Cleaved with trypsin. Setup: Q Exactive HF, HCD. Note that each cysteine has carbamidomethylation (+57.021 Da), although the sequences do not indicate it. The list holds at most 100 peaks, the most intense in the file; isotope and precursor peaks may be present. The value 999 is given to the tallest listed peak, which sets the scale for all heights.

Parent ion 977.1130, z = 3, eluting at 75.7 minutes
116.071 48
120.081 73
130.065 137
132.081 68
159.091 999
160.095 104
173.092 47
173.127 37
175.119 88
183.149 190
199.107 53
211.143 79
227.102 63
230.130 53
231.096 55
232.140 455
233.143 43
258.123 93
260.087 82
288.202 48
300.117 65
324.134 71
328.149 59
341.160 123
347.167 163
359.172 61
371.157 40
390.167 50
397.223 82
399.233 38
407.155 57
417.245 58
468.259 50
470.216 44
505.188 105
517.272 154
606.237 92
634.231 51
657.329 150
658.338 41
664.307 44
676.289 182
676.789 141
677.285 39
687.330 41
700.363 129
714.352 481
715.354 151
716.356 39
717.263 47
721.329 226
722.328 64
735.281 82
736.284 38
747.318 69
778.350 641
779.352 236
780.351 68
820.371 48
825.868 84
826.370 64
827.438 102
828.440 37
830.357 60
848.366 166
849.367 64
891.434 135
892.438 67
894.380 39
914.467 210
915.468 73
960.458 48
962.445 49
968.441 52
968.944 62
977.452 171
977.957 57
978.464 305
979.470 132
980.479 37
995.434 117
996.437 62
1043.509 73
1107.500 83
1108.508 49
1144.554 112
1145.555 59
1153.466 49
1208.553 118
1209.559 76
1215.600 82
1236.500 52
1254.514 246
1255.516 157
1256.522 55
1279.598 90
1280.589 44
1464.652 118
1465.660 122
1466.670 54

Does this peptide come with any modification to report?
Yes. To be listed: oxidation on M22.

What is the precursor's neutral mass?
That works out to 2928.317 Da: (m/z − 1.00728) × 3.

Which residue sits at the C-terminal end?
That is arginine (R).

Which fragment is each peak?
- 120.081: imm. F
- 159.091: imm. W
- 160.095: imm. W isotope
- 173.092: int. AT
- 175.119: y1
- 183.149: int. PI-28
- 199.107: b2
- 211.143: int. PI
- 227.102: int. PE
- 230.130: int. WA-28
- 231.096: int. TE
- 232.140: y2
- 233.143: y2 isotope
- 258.123: int. WA
- 260.087: int. SGD
- 328.149: b3
- 341.160: int. WAT-18
- 347.167: y3
- 359.172: int. WAT
- 390.167: int. PEY
- 397.223: int. PIW
- 407.155: int. FSGD
- 468.259: int. PIWA
- 505.188: int. PEYD
- 517.272: y5
- 606.237: b5
- 634.231: int. PEYDE
- 657.329: y7-64
- 658.338: y7-64 isotope
- 664.307: y6
- 714.352: y8-64
- 715.354: y8-64 isotope
- 716.356: y8-64 2nd isotope
- 721.329: y7
- 722.328: y7 isotope
- 735.281: b6
- 736.284: b6 isotope
- 747.318: int. PEYDEL
- 778.350: y8
- 779.352: y8 isotope
- 780.351: y8 2nd isotope
- 820.371: a7
- 827.438: y9-64
- 828.440: y9-64 isotope
- 830.357: b7-18
- 848.366: b7
- 849.367: b7 isotope
- 891.434: y9
- 892.438: y9 isotope
- 914.467: y10-64
- 915.468: y10-64 isotope
- 960.458: y10-18
- 995.434: b8
- 996.437: b8 isotope
- 1043.509: y11-64
- 1107.500: y11
- 1108.508: y11 isotope
- 1144.554: y12-64
- 1145.555: y12-64 isotope
- 1208.553: y12
- 1209.559: y12 isotope
- 1215.600: y13-64
- 1236.500: b11-18
- 1254.514: b11
- 1255.516: b11 isotope
- 1256.522: b11 2nd isotope
- 1279.598: y13
- 1464.652: b13
- 1465.660: y14
- 1466.670: y14 isotope

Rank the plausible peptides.
  TPEYDELFSGDPIWATESIGGM(ox)GLDGR (0.99)

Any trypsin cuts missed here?
No site was missed.

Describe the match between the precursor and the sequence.
Expected m/z 977.1114; deviation +1.6 ppm.

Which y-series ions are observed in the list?
y1, y2, y3, y5, y6, y7, y8, y9, y11, y12, y13 and y14.

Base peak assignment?
m/z 159.091 is identified as imm. W, representing the immonium ion of tryptophan.